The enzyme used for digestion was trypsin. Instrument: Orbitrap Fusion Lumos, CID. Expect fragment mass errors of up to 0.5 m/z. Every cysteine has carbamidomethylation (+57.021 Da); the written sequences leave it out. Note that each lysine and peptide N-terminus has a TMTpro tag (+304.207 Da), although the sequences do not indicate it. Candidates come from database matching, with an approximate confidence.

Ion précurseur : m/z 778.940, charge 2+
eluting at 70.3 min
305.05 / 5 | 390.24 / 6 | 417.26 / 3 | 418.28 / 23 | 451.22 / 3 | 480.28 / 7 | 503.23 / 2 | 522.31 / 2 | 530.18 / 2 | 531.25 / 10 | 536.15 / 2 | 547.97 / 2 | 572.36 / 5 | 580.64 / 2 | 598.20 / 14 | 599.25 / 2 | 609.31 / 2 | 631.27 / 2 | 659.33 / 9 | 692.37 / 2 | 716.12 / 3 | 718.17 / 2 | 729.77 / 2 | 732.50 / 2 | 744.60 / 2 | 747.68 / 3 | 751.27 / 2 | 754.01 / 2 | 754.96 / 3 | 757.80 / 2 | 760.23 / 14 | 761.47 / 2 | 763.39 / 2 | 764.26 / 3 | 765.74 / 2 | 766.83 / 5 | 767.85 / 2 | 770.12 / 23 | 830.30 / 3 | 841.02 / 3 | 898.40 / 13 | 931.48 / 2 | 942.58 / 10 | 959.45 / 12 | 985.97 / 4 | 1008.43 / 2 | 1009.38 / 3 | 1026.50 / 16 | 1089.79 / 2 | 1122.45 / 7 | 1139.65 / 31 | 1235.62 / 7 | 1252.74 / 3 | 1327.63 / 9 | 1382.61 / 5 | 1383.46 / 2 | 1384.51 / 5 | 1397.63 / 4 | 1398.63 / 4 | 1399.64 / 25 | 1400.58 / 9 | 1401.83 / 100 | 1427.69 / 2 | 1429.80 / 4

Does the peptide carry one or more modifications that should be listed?
Negative.

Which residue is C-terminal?
Arginine [R].

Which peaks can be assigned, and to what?
- y2-NH3+, 305.05
- a1+, 390.24
- y3-H2O+, 417.26
- b1+, 418.28
- b2+, 531.25
- y4+, 598.20
- y4+ isotope, 599.25
- b3+, 659.33
- parent-H2O++, 770.12
- b5+, 830.30
- y7+, 898.40
- b6-NH3+, 942.58
- b6+, 959.45
- y8-H2O+, 1008.43
- y8-NH3+, 1009.38
- y8+, 1026.50
- y9+, 1139.65
- b8+, 1235.62
- b9+, 1382.61
- b9+ isotope, 1383.46

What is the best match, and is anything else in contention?
1. LIQGNEYIFR (0.99)

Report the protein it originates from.
Titin (TTN, Q8WZ42), residues 21463 to 21472.

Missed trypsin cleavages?
The peptide contains none.